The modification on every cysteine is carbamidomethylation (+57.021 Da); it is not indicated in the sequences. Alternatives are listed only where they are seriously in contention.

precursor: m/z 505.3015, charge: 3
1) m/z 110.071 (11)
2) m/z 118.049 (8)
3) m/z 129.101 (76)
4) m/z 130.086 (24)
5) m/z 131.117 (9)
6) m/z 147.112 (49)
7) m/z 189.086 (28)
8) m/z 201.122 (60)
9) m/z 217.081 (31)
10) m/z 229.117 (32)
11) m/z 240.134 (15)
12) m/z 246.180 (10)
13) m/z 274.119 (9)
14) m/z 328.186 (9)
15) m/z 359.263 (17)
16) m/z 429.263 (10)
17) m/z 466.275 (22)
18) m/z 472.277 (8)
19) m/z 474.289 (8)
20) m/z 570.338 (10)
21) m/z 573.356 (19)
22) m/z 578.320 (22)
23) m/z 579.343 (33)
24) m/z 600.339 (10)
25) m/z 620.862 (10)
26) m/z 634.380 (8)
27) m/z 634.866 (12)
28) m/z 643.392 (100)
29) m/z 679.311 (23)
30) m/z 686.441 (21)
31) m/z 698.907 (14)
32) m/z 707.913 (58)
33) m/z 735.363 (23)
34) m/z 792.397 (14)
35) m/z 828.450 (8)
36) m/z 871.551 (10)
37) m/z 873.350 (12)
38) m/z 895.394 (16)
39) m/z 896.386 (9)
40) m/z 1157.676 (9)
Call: VEKGTQGKIVDLVK
Match probability: 0.99
Modifications: none | Chemical formula: C67H120N18O21 | Matched intensity: 72% | Backbone bonds with an ion: 10 of 13 | Protein: Alpha-1-antitrypsin (SERPINA1, P01009) | Species: Homo sapiens | Precursor neutral mass: 1512.883 Da | Order not shown by the fragments: G4-Q6, G7-K8
Annotation:
1) m/z 110.071 (11) <unassigned>
2) m/z 118.049 (8) <unassigned>
3) m/z 129.101 (76) <y1-18>
4) m/z 130.086 (24) <y1-17>
5) m/z 131.117 (9) <unassigned>
6) m/z 147.112 (49) <y1>
7) m/z 189.086 (28) <unassigned>
8) m/z 201.122 (60) <a2>
9) m/z 217.081 (31) <unassigned>
10) m/z 229.117 (32) <b2>
11) m/z 240.134 (15) <unassigned>
12) m/z 246.180 (10) <y2>
13) m/z 274.119 (9) <unassigned>
14) m/z 328.186 (9) <internal IVD>
15) m/z 359.263 (17) <y3>
16) m/z 429.263 (10) <y12(3+)>
17) m/z 466.275 (22) <unassigned>
18) m/z 472.277 (8) <y13(3+)>
19) m/z 474.289 (8) <y4>
20) m/z 570.338 (10) <y11-18(2+)>
21) m/z 573.356 (19) <y5>
22) m/z 578.320 (22) <b11(2+)>
23) m/z 579.343 (33) <y11(2+)>
24) m/z 600.339 (10) <unassigned>
25) m/z 620.862 (10) <unassigned>
26) m/z 634.380 (8) <y12-18(2+)>
27) m/z 634.866 (12) <b12(2+)>
28) m/z 643.392 (100) <y12(2+)>
29) m/z 679.311 (23) <unassigned>
30) m/z 686.441 (21) <y6>
31) m/z 698.907 (14) <y13-18(2+)>
32) m/z 707.913 (58) <y13(2+)>
33) m/z 735.363 (23) <unassigned>
34) m/z 792.397 (14) <unassigned>
35) m/z 828.450 (8) <b8>
36) m/z 871.551 (10) <y8>
37) m/z 873.350 (12) <unassigned>
38) m/z 895.394 (16) <unassigned>
39) m/z 896.386 (9) <unassigned>
40) m/z 1157.676 (9) <y11>

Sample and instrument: Sample origin: Homo sapiens. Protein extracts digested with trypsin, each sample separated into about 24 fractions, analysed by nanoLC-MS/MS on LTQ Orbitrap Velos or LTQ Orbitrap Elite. Fragmentation method: HCD.